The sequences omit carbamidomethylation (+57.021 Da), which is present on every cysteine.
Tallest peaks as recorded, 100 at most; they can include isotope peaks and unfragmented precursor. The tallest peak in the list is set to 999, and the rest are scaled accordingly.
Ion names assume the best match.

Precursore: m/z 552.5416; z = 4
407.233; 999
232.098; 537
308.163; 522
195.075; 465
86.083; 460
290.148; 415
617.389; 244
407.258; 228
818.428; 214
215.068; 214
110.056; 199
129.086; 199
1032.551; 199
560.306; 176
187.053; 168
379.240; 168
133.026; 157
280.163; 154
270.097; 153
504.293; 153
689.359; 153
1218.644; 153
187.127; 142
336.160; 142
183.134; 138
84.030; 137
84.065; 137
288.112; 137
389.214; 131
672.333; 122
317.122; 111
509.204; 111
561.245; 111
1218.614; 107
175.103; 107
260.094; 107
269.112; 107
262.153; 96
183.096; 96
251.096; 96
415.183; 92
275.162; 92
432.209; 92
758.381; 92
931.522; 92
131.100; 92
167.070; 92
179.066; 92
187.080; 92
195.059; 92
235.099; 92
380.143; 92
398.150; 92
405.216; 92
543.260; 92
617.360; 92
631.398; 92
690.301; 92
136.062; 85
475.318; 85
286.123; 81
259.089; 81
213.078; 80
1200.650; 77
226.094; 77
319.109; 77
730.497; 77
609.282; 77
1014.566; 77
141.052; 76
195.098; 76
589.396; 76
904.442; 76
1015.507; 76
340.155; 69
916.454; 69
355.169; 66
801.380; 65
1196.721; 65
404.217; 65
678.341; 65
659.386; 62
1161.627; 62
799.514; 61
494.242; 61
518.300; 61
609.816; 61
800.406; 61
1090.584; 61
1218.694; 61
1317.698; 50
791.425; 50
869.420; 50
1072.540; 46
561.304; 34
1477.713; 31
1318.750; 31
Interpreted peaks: 404.217 [y4]; 407.233 [b4]; 504.293 [b5]; 560.306 [y5]; 561.304 [y5+i]; 609.816 [y11^2]; 617.389 [b6]; 672.333 [y6-NH3]; 689.359 [y6]; 800.406 [y7-H2O]; 801.380 [y7-NH3]; 1015.507 [y9-NH3]; 1032.551 [y9]; 1218.614 [y11]; 1317.698 [y12]; 1477.713 [y13]
Matches:
1. HGIVPIICVGETLEEREAGK - strong, 90%
Modified residues: only the fixed ones; Chemical formula: C95H159N27O31S; Calculated mass: 2206.1416 Da; Error: -1.9 ppm; Cleavages seen: 10 of 19; From protein: Triosephosphate isomerase (tpiA, P27876); Order taken from the database: H1-V4, G10-E11, T12-E14, E17-K20

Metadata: Source organism: Bacillus subtilis. Experimental condition: extract: phosphopeptide enrichment. Proteolysis was carried out with trypsin. The data come from TripleTOF 5600.